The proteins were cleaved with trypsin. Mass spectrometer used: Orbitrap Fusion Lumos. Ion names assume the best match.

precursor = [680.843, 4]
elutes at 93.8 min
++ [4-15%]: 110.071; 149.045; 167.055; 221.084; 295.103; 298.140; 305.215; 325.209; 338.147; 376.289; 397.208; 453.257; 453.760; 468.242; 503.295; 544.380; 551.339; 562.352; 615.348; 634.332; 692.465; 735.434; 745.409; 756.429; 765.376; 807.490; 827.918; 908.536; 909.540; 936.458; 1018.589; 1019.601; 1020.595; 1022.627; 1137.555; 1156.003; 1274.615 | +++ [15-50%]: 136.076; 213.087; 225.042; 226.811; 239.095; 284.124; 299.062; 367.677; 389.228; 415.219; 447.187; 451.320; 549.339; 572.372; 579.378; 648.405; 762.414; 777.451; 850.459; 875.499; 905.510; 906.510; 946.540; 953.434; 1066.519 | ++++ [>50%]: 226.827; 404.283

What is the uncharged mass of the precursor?
2719.343 Da, which is the difference m/z − 1.00728 multiplied by 4.

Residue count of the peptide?
22 amino acid residues.

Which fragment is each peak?
y4 503.295
y5 +M 634.332
y6 +M 765.376
y8 +GM 953.434
y9 +I 1066.519
y10 +A 1137.555
y11 +H 1274.615
b1 +(+304.21)-V 404.283
b3 +PA 572.372
b4 +Y 735.434
b5 +D 850.459
b13++ 827.918
a1 376.289
a3 544.380
int. PEA 298.140
int. AEH 338.147
int. PEAV 397.208
int. PAYD 447.187
int. PEAVA 468.242
imm H 110.071
imm Y 136.076
tag ion 305.215

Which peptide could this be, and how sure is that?
(+304.21)-VPAYDPEAVAEHAIGMMMTLNR
Reliability: very strong, 99%
Probably mixed in: (+304.21)-LMVEQILTDLQK(+304.21)/3 at m/z 680.41, with y1 451.320, b2 549.339, y2 579.378, b3 648.405, y3 692.465, b4 777.451, y4 807.490, b5 905.510, y5 908.536, b6 1018.589